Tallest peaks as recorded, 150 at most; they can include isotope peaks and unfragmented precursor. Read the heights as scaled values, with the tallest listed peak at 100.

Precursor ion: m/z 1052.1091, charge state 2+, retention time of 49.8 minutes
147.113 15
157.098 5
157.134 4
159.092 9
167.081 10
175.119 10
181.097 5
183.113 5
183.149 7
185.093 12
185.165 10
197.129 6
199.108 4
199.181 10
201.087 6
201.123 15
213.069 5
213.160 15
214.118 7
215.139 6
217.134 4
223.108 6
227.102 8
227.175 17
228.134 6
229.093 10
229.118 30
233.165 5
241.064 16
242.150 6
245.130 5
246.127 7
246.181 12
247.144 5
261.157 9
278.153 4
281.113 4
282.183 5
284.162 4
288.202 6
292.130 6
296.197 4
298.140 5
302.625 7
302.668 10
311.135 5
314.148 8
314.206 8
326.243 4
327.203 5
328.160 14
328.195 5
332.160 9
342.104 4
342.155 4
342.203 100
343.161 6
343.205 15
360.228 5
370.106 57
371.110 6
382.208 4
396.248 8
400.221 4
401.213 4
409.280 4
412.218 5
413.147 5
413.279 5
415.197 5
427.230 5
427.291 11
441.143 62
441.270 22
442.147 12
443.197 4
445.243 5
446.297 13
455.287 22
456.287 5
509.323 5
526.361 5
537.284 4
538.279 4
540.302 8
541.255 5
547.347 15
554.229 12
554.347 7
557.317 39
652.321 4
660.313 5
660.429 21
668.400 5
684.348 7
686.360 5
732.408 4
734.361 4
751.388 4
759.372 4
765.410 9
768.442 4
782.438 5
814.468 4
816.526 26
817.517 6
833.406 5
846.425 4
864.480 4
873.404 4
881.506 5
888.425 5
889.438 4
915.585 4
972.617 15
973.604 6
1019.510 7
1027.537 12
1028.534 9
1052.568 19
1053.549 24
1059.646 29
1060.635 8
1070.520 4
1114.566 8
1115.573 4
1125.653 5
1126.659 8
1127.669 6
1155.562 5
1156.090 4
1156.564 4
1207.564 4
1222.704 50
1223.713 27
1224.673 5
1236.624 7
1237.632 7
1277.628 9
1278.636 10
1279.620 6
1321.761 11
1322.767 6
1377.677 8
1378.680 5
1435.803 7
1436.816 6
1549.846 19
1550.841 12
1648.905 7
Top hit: LDILVNNVYSGVGVLTSIVK, confident, 99%
PTMs: none
Theoretical neutral mass: 2102.1987 Da
Error: +2.3 ppm
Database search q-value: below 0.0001
Protein: Dehydrogenase:reductase SDR family (EmuJ_000410100, A0A068XWW4)
Species: Echinococcus multilocularis
Neutral mass: 2102.204 Da
Stretches of unproven order: L1-D2, G13-V14, S17-I18
Ion assignments:
147.113: y1
157.098: int(GV)
185.165: int(LV-CO)
197.129: int(LT-H2O)
199.181: int(IL-CO)
201.123: a2
213.160: int(LV)
214.118: int(VN)
215.139: int(LT)
227.175: int(IL)
229.093: int(NN)
229.118: b2
246.181: y2
314.206: a3
326.243: int(ILV)
327.203: int(LVN)
328.160: int(VNN)
342.203: b3
343.205: b3 13C
427.230: int(VNNV)
427.291: a4
441.270: int(DILV)
446.297: y4
455.287: b4
456.287: b4 13C
526.361: a5
547.347: y5
554.347: b5
660.429: y6
668.400: b6
765.410: b7-NH3
782.438: b7
816.526: y8
864.480: b8-NH3
881.506: b8
915.585: y9
972.617: y10
1027.537: b9-NH3
1028.534: b9-NH3 13C
1059.646: y11
1114.566: b10-NH3
1115.573: b10-NH3 13C
1222.704: y12
1223.713: y12 13C
1321.761: y13
1322.767: y13 13C
1435.803: y14
1436.816: y14 13C
1549.846: y15
1550.841: y15 13C
1648.905: y16

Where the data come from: Material from Echinococcus multilocularis was analysed. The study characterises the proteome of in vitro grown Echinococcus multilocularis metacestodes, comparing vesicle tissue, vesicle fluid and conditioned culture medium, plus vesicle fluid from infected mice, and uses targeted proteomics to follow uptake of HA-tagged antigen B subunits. The sample: material: metacestode vesicle tissue; method: nanoLC C18, Q Exactive, data-dependent label-free. Proteins were proteolysed with trypsin. The peptide ions were fragmented by HCD.